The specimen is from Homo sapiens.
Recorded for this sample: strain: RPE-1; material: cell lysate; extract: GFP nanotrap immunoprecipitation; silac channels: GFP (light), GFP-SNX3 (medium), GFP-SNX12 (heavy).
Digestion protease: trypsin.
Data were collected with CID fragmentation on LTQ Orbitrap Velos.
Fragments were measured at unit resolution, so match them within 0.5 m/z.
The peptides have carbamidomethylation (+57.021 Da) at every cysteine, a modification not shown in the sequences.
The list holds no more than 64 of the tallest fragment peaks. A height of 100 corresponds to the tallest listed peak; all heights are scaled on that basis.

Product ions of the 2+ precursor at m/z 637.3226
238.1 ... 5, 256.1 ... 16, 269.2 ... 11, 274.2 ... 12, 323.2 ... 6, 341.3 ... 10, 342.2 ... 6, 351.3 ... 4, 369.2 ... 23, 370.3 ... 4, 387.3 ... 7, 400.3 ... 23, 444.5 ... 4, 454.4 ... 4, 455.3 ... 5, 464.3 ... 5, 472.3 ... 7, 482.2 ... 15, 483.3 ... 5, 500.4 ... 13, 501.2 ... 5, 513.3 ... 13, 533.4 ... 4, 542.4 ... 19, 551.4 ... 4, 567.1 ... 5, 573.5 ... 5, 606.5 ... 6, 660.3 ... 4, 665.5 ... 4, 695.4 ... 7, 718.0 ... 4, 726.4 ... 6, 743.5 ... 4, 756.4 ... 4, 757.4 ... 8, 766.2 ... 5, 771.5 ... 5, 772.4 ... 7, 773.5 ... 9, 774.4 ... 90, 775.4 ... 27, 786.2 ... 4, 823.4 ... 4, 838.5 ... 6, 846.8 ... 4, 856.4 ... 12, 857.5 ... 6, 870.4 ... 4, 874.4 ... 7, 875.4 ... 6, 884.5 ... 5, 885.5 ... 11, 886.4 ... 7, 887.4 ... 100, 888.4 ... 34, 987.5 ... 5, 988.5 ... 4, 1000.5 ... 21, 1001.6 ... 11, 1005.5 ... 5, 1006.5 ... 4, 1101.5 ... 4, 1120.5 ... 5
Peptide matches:
1. DGTILCTLMNK(+8) | confident, 99%
Modifications: a heavy SILAC label on K11; Theoretical neutral mass: 1272.6297 Da; Mass error: +0.7 ppm; Matched intensity: 73%; Measured neutral mass: 1272.631 Da; Stretches of unproven order: D1-T3, N10-K11
Peaks accounted for: {"256.1": "b3-H2O", "269.2": "y2", "274.2": "b3", "369.2": "b4-H2O", "370.3": "b4-H2O 13C", "387.3": "b4", "400.3": "y3", "482.2": "b5-H2O", "483.3": "b5-H2O 13C", "500.4": "b5", "501.2": "b5 13C", "513.3": "y4", "542.4": "y9-H2O++", "660.3": "b6", "756.4": "y6-H2O", "757.4": "y6-NH3", "774.4": "y6", "775.4": "y6 13C", "856.4": "b8-H2O", "857.5": "b8-H2O 13C", "870.4": "y7-NH3", "874.4": "b8", "887.4": "y7", "888.4": "y7 13C", "987.5": "b9-H2O", "988.5": "b9-H2O 13C", "1000.5": "y8", "1001.6": "y8 13C", "1005.5": "b9", "1101.5": "b10-H2O"}